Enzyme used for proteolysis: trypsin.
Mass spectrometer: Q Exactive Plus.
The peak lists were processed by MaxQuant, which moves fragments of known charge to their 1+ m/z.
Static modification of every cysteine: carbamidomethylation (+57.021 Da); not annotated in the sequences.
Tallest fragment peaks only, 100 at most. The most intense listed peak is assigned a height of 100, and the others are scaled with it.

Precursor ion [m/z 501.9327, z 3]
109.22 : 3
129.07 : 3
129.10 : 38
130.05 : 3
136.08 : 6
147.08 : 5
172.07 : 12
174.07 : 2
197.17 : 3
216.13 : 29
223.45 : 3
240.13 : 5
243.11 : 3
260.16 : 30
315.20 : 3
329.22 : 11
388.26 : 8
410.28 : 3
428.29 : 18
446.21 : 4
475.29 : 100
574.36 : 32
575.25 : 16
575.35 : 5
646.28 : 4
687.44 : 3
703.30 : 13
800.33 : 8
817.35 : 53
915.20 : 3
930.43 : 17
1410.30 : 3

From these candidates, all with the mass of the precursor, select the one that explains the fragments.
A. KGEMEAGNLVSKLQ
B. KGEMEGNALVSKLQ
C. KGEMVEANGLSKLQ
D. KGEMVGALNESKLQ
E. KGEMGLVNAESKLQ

Option A. Ion matches (b and y): 12 for A, 10 for B, 5 for C, 5 for D and 5 for E.

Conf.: 0.99
Identified fragments: 129.07 y1-H2O | 130.05 y1-NH3 | 147.08 y1 | 172.07 int. GN | 216.13 int. SK | 243.11 int. AGN | 260.16 y2 | 315.20 int. VSK | 329.22 int. SKL | 388.26 y3 | 428.29 int. LVSK | 446.21 b4 | 475.29 y4 | 574.36 y5 | 575.25 b5 | 646.28 b6 | 687.44 y6 | 703.30 b7 | 800.33 b8-NH3 | 817.35 b8 | 930.43 b9